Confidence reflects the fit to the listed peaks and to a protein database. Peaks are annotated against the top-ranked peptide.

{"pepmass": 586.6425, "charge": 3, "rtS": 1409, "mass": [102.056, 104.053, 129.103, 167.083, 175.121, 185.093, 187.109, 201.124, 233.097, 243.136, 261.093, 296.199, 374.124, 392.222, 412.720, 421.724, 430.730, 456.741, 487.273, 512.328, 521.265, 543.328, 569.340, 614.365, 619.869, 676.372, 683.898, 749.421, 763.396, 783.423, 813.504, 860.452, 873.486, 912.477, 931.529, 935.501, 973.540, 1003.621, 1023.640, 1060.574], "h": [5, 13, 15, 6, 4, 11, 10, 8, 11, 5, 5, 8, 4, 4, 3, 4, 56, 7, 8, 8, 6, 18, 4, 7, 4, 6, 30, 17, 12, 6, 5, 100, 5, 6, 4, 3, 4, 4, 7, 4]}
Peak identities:
| m/z | ion |
|---|---|
| 102.056 | a1 |
| 104.053 | immonium M |
| 175.121 | y1 |
| 233.097 | a2 |
| 261.093 | b2 |
| 374.124 | b3-H2O |
| 512.328 | y10²⁺ |
| 543.328 | y5 |
| 569.340 | y11²⁺ |
| 614.365 | y6 |
| 619.869 | y12²⁺ |
| 683.898 | y14²⁺ |
| 749.421 | y15²⁺ |
| 813.504 | y8 |
| 1023.640 | y10 |
Interpretation: EMMGATNPLKAAPGTIR [very strong, 99%]
Elemental formula: C74H128N22O23S2
Monoisotopic mass: 1756.8964 Da
Error: +5.3 ppm
Cleavages seen: 9 of 16
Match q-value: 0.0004
Neutral mass: 1756.906 Da
Stretches of unproven order: E1-M2, G4-A5, P8-L9, K10-A11, P13-I16

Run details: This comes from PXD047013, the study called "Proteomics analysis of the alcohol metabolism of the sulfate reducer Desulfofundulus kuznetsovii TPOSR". The sample was obtained from Desulfofundulus sp. TPOSR. Sample details: strain: TPOSR (DSM 110707); genome: GCF_011393055.1; material: cells; treatment: methanol (20 mM) as electron donor; time: mid-exponential phase. Digestion of the proteins employed trypsin. Acquisition: HCD on Orbitrap Exploris 480.